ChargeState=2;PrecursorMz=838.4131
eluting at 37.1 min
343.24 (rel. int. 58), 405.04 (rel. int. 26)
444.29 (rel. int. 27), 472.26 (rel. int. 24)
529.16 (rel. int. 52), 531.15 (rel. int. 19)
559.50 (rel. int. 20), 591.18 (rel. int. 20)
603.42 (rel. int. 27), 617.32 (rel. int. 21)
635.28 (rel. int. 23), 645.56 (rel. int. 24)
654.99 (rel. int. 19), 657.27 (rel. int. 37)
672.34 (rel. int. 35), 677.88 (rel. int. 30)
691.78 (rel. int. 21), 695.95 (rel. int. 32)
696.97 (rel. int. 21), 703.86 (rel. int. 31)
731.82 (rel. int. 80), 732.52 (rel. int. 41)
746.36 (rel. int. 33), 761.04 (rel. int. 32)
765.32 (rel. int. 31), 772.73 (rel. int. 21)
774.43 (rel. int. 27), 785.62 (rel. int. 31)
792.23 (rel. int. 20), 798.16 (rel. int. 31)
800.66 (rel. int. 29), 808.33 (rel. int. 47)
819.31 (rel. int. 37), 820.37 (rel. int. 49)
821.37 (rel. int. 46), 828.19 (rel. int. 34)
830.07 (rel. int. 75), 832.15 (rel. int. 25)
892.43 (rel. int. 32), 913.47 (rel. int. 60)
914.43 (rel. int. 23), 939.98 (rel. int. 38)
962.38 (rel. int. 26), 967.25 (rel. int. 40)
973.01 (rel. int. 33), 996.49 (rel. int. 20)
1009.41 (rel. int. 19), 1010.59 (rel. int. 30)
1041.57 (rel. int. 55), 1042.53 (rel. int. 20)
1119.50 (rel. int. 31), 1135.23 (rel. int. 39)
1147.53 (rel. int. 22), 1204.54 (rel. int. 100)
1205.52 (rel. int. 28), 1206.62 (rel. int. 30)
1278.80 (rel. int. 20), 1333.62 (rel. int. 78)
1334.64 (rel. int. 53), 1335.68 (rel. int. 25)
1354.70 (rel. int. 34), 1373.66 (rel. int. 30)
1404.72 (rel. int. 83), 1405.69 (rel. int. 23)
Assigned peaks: none
ID: unassigned

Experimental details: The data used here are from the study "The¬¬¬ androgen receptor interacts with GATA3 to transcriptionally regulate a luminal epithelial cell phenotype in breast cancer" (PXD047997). Sample source (organism): Homo sapiens. Proteolytic enzyme: trypsin. Fragmentation was carried out by CID, with LTQ Orbitrap Velos as the instrument. MS2 resolution: low (0.5 m/z tolerance).